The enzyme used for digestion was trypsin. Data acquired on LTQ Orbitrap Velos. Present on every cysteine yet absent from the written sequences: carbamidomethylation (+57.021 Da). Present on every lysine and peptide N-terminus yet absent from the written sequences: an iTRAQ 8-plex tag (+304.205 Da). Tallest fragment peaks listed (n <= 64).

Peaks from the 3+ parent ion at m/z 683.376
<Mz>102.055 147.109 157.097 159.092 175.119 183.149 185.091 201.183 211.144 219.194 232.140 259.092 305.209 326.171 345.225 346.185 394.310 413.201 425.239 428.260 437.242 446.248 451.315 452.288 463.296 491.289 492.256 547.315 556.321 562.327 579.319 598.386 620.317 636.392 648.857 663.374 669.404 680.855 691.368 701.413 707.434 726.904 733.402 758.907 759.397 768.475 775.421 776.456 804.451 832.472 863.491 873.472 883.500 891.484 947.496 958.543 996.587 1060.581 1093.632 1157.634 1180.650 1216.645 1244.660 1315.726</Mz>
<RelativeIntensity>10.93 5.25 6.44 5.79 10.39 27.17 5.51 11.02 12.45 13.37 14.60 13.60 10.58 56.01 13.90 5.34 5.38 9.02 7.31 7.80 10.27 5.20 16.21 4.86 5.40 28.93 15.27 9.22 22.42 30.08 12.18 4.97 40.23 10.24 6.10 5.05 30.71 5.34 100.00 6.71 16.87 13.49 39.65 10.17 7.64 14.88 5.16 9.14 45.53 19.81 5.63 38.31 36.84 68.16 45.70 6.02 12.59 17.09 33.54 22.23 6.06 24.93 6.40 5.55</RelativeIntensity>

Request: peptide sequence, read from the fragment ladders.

With m/z 683.376 and charge 3+, the precursor has a neutral mass of 2047.106 Da.

y ladder, starting at 19.018 for water plus a proton, read from the C-terminus:
y1 175.119: +156.101 = R
y2 232.140: +57.021 = G
y3 345.225: +113.085 = L/I
y4 492.256: +147.031 = M(+15.99)
y5 620.317: +128.061 = Q
y6 733.402: +113.085 = L/I
y7 832.472: +99.070 = V
y8 947.496: +115.024 = D
y9 1060.581: +113.085 = L/I
y10 1157.634: +97.053 = P
y11 1244.660: +87.026 = S
From the final y ion to the whole peptide (MH+): 803.45 = an unread stretch

b series, read from the N-terminus, beginning at a proton (1.007):
b1 491.289: +490.282 = W with the terminal +304.21
b2 562.327: +71.038 = A
b3 691.368: +129.041 = E
b4 804.451: +113.083 = L/I
b5 891.484: +87.033 = S
b 1216.645: +325.161 = an unread stretch
b 1315.726: +99.081 = V

This spectrum was matched to WAELSPLDVLQM[Oxidation]LGR, which has a computed mass of 2047.108 Da. Telling L from I takes more than these masses.

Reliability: 99%
Explained peaks: 102.06 Imm-E, 157.10 internal-SP-CO, 159.09 Imm-W, 175.12 y1, 183.15 internal-PL-CO, 185.09 internal-SP, 211.14 internal-PL, 232.14 y2, 326.17 internal-PLD, 345.23 y3, 413.20 internal-SPLD, 425.24 internal-PLDV, 428.26 y4-CH4SO, 463.30 a1, 491.29 b1, 492.26 y4, 556.32 y5-CH4SO, 562.33 b2, 579.32 y10²⁺, 620.32 y5, 663.37 a3, 669.40 y6-CH4SO, 691.37 b3, 733.40 y6, 768.48 y7-CH4SO, 776.46 a4, 804.45 b4, 832.47 y7, 863.49 a5, 873.47 b5-H2O, 883.50 y8-CH4SO, 891.48 b5, 947.50 y8, 996.59 y9-CH4SO, 1060.58 y9, 1093.63 y10-CH4SO, 1157.63 y10, 1216.65 b8, 1244.66 y11, 1315.73 b9